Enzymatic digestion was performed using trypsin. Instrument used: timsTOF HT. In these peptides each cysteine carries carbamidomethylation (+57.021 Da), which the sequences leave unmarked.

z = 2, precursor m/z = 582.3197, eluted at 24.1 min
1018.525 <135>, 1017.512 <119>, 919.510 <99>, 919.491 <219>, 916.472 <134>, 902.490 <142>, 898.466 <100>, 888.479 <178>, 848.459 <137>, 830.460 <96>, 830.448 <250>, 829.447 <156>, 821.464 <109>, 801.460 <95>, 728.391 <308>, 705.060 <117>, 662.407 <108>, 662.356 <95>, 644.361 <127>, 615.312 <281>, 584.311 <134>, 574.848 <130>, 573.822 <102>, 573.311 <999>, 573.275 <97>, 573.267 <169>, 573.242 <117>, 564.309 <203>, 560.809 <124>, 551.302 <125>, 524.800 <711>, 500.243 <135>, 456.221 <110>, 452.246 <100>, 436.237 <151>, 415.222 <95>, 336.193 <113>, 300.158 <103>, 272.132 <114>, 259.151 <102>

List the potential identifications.
DRTELLTSTK, almost certain, 99%

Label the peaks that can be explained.
b2 272.132 | b7^2 415.222 | y4 436.237 | y9^2 524.800 | precursor-H2O^2 573.311 | b5 615.312 | y6 662.407 | b6 728.391 | b7 829.447 | a8 888.479 | b8-H2O 898.466 | b8 916.472 | b9 1017.512

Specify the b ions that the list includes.
b2, b5, b6, b7, b8 and b9.

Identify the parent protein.
Prefoldin subunit beta (pfdB, A0ABY6HU41), residues 70 to 79.